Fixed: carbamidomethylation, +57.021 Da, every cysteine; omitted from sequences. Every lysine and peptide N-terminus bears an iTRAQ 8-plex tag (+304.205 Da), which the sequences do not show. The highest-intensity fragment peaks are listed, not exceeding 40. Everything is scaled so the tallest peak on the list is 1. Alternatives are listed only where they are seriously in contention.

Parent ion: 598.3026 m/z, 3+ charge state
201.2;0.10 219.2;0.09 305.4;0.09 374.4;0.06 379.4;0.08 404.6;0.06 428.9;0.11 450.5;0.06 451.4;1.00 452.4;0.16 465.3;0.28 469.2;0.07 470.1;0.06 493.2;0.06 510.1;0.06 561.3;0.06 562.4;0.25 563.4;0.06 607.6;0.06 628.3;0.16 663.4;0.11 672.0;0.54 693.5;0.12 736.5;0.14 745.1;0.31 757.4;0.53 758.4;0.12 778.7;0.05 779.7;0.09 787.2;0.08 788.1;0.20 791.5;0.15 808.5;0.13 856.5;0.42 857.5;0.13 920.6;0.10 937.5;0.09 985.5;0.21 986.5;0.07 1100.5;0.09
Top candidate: CYEVEDNQK [very strong, 99%]
PTMs: only the fixed ones
Molecular formula: C62[13C]14H121N19[15N]2O26S
Calculated mass: 1791.8923 Da
Intensity explained: 77%
Residues whose order the peaks leave open: N7-Q8
What each peak is: 451.4 y1, 693.5 y3, 808.5 y4, 404.6 y4²⁺, 937.5 y5, 469.2 y5²⁺, 465.3 b1, 628.3 b2, 757.4 b3, 379.4 b3²⁺, 856.5 b4, 428.9 b4²⁺, 985.5 b5, 493.2 b5²⁺, 1100.5 b6, 672.0 b8²⁺, 561.3 y2-H2O, 562.4 y2-NH3, 791.5 y4-NH3, 920.6 y5-NH3, 452.4 y1 isotope, 563.4 y2-NH3 isotope, 758.4 b3 isotope, 857.5 b4 isotope, 986.5 b5 isotope

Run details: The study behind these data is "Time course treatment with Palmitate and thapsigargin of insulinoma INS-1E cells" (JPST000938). Biological source: Rattus rattus. The sample: material: INS-1E insulinoma cells; strain: INS-1E. Digestion protease: trypsin. Spectra were acquired by CID fragmentation; the instrument was LTQ Orbitrap Velos. Fragment masses are of low resolution, good to about 0.5 m/z.